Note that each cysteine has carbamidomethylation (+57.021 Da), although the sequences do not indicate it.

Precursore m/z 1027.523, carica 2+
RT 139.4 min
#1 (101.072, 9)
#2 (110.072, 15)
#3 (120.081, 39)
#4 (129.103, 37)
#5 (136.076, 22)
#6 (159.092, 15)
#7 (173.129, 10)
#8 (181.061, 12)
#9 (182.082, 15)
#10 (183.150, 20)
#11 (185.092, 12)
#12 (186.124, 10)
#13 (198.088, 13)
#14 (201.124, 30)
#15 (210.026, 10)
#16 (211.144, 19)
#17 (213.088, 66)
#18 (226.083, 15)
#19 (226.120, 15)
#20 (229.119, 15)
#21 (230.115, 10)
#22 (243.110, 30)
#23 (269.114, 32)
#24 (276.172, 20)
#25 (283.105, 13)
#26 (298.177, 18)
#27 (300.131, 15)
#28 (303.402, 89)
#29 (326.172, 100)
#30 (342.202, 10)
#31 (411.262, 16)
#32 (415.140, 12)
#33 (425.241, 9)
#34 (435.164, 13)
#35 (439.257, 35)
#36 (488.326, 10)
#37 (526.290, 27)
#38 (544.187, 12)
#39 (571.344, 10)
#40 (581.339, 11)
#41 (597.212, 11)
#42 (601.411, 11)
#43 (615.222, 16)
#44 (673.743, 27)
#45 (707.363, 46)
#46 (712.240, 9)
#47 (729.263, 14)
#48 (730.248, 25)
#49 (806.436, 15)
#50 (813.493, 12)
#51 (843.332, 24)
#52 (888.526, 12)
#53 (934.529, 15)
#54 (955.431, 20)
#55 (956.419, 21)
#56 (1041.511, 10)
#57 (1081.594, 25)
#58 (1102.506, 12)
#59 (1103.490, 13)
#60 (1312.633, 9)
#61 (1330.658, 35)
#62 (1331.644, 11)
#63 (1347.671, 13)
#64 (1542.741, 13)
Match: QNGCTADLIFKVPDIISY [very likely]
Modifications: only the fixed ones
Chemical formula: C92H144N22O29S
Monoisotopic mass: 2053.0190 Da
Backbone bonds with an ion: 8 of 17
Termini: one end was not made by the enzyme
What each peak is: a1 = 101.07; imm. F = 120.08; imm. Y = 136.08; y1 = 182.08; b2-17 = 226.08; b2 = 243.11; y2 = 269.11; b3-17 = 283.11; b3 = 300.13; int(PDI) = 326.17; int(DLI) = 342.20; int(VPDI) = 425.24; int(PDII) = 439.26; int(IFKV) = 488.33; int(PDIIS) = 526.29; b5-17 = 544.19; b6-17 = 615.22; y6 = 707.36; b7-18 = 729.26; b7-17 = 730.25; y7 = 806.44; b8-17 = 843.33; y8 = 934.53; b9-18 = 955.43; b9-17 = 956.42; y9 = 1081.59; b10-18 = 1102.51; b10-17 = 1103.49; b12-17 = 1330.66; b12 = 1347.67; b14-17 = 1542.74

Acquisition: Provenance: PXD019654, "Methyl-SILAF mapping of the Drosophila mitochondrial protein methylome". In terms of species, the sample is from Drosophila melanogaster. The sample was digested using trypsin. The method of fragmentation was HCD.